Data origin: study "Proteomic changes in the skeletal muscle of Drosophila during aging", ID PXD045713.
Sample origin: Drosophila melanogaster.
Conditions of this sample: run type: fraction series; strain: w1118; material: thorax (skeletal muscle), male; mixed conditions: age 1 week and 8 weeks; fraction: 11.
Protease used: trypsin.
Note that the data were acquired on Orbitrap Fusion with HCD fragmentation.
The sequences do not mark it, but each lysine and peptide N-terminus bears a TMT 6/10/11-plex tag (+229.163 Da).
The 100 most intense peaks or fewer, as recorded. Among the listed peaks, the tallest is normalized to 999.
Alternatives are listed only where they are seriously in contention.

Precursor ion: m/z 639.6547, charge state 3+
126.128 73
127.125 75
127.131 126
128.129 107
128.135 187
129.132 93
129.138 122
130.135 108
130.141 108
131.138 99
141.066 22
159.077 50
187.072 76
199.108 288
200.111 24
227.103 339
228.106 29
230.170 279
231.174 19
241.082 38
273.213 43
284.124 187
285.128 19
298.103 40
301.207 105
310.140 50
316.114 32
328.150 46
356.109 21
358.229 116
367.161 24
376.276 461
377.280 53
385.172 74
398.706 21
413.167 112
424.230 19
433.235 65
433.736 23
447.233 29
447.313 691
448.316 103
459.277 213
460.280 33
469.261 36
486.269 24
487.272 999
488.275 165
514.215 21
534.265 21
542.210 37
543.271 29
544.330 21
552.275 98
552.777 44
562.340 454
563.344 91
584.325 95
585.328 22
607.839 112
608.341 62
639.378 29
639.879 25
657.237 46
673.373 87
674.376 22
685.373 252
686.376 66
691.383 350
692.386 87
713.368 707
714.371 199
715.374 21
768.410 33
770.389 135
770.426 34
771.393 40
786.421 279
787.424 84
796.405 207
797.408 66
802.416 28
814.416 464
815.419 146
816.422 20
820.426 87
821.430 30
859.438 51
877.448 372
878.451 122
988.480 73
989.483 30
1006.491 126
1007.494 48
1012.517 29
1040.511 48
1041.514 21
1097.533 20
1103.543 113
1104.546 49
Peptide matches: {"AGEPETPEGEEDAK": "99%"}
Chemical formula: C75[13C]8H131N17[15N]2O32 | Calculated monoisotopic mass: 1915.9417 Da | Mass error: +0.3 ppm | Matched intensity: 93% | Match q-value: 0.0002
Peak annotations: 126.128 [tag reporter] | 127.125 [tag reporter] | 127.131 [tag reporter] | 128.129 [tag reporter] | 128.135 [tag reporter] | 129.132 [tag reporter] | 129.138 [tag reporter] | 130.135 [tag reporter] | 130.141 [tag reporter] | 131.138 [tag reporter] | 159.077 [int(GE-CO)] | 187.072 [int(GE)] | 199.108 [int(TP)] | 200.111 [int(TP) iso1] | 227.103 [int(EP)] | 228.106 [int(EP) iso1] | 230.170 [cleaved tag] | 231.174 [cleaved tag iso1] | 273.213 [a1] | 284.124 [int(GEP)] | 285.128 [int(GEP) iso1] | 298.103 [int(EGE-H2O)] | 301.207 [b1] | 310.140 [int(PET-H2O)] | 316.114 [int(EGE)] | 328.150 [int(PET)] | 358.229 [b2] | 376.276 [y1] | 377.280 [y1 iso1] | 385.172 [int(TPEG)] | 413.167 [int(GEPE)] | 447.313 [y2] | 448.316 [y2 iso1] | 459.277 [a3] | 460.280 [a3 iso1] | 469.261 [b3-H2O] | 487.272 [b3] | 488.275 [b3 iso1] | 542.210 [int(PEGEE)] | 543.271 [y8-H2O²⁺] | 544.330 [y3-H2O] | 552.275 [y8²⁺] | 552.777 [y8²⁺ iso1] | 562.340 [y3] | 563.344 [y3 iso1] | 584.325 [b4] | 585.328 [b4 iso1] | 657.237 [int(PEGEED)] | 673.373 [y4-H2O] | 674.376 [y4-H2O iso1] | 685.373 [a5] | 686.376 [a5 iso1] | 691.383 [y4] | 692.386 [y4 iso1] | 713.368 [b5] | 714.371 [b5 iso1] | 715.374 [b5 iso2] | 786.421 [a6] | 787.424 [a6 iso1] | 796.405 [b6-H2O] | 797.408 [b6-H2O iso1] | 802.416 [y5-H2O] | 814.416 [b6] | 815.419 [b6 iso1] | 816.422 [b6 iso2] | 820.426 [y5] | 821.430 [y5 iso1] | 859.438 [y6-H2O] | 877.448 [y6] | 878.451 [y6 iso1] | 988.480 [y7-H2O] | 989.483 [y7-H2O iso1] | 1006.491 [y7] | 1007.494 [y7 iso1] | 1012.517 [a8] | 1040.511 [b8] | 1041.514 [b8 iso1] | 1097.533 [b9] | 1103.543 [y8] | 1104.546 [y8 iso1]